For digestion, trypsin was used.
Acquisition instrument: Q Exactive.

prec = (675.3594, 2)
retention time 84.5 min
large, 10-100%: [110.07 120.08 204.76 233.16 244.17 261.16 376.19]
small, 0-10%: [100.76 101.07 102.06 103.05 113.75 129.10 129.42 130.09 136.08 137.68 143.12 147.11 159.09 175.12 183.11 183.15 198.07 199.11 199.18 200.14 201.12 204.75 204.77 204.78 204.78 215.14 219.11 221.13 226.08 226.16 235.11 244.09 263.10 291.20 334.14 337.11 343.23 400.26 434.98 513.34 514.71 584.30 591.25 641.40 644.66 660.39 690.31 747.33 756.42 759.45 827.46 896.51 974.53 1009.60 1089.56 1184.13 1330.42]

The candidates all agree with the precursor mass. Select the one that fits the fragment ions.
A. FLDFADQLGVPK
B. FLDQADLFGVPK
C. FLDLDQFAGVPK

A, FLDFADQLGVPK.

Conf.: 99%
Peak identities:
imm Q 101.07
imm F 120.08
y1-H2O 129.10
y1-NH3 130.09
y1 147.11
int(FA) 219.11
y2-H2O 226.16
a2 233.16
int(DF-CO) 235.11
int(DQ) 244.09
y2 244.17
b2 261.16
int(DF) 263.10
int(DFA) 334.14
y3 343.23
b3 376.19
y4 400.26
y5 513.34
y6 641.40
y7 756.42
y8 827.46
y9 974.53
y10 1089.56